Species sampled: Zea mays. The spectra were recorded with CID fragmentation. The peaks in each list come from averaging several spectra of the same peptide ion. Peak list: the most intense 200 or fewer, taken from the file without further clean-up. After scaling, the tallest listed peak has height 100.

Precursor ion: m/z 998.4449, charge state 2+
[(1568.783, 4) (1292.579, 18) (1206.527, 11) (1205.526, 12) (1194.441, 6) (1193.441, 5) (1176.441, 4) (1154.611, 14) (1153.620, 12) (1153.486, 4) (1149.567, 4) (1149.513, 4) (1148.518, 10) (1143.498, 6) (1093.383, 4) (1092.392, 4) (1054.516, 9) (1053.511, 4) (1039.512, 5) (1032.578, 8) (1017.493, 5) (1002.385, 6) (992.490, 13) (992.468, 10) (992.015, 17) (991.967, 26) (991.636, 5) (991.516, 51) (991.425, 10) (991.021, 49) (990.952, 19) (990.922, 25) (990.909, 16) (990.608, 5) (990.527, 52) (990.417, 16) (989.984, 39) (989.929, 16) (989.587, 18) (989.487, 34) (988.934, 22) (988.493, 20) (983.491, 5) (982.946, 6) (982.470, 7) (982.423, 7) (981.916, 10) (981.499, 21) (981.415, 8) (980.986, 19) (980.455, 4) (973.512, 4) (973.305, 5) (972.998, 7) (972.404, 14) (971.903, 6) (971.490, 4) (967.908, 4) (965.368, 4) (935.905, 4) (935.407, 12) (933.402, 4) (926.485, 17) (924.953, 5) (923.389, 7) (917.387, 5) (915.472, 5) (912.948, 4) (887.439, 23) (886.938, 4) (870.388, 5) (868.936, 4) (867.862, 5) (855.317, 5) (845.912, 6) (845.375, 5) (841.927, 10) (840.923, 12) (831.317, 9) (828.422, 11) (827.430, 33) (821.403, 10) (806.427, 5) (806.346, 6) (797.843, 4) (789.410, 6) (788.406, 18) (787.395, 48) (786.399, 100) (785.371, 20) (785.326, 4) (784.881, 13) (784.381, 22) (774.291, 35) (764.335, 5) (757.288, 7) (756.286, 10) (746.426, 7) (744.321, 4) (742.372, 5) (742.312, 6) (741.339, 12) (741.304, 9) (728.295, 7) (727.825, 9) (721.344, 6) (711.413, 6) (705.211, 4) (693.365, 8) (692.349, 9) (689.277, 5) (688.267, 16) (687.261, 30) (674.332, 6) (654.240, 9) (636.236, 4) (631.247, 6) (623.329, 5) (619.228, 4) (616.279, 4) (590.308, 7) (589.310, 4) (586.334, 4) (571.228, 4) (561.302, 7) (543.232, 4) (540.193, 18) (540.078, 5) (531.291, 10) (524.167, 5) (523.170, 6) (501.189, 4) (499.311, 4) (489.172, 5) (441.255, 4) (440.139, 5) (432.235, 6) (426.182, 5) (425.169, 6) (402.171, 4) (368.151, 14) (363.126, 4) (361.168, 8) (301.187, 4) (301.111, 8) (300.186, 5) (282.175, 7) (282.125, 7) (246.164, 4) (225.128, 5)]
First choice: QQQGDFSGC[Carbamidomethyl]TTPTGGLDAR (confidence 99%)
Modifications: carbamidomethylation on C9
Chemical formula: C80H126N26O32S
Theoretical neutral mass: 1994.8752 Da
Backbone bonds with an ion: 10 of 18
Order not shown by the fragments: G4-F6, P12-G14, G15-L16, D17-R19
Annotated peaks: 301.111 -> internal QGD | 361.168 -> y3 | 363.126 -> internal C[Carbamidomethyl]TT | 368.151 -> b3-17 | 425.169 -> b4-17 | 531.291 -> y5 | 540.193 -> b5-17 | 687.261 -> b6-17 | 688.267 -> b6-17 isotope | 689.277 -> b6-17 2nd isotope | 774.291 -> b7-17 | 786.399 -> y8 | 787.395 -> y8 isotope | 788.406 -> y8 2nd isotope | 789.410 -> y8 3rd isotope | 797.843 -> y16-17^2+ | 806.346 -> y16^2+ | 831.317 -> b8-17 | 870.388 -> y17^2+ | 887.439 -> y9 | 971.490 -> y10-17 | 988.493 -> y10 | 1092.392 -> b10-17 | 1093.383 -> b10-17 isotope | 1148.518 -> y11 | 1149.513 -> y11 isotope | 1193.441 -> b11-17 | 1194.441 -> b11-17 isotope | 1205.526 -> y12 | 1206.527 -> y12 isotope | 1292.579 -> y13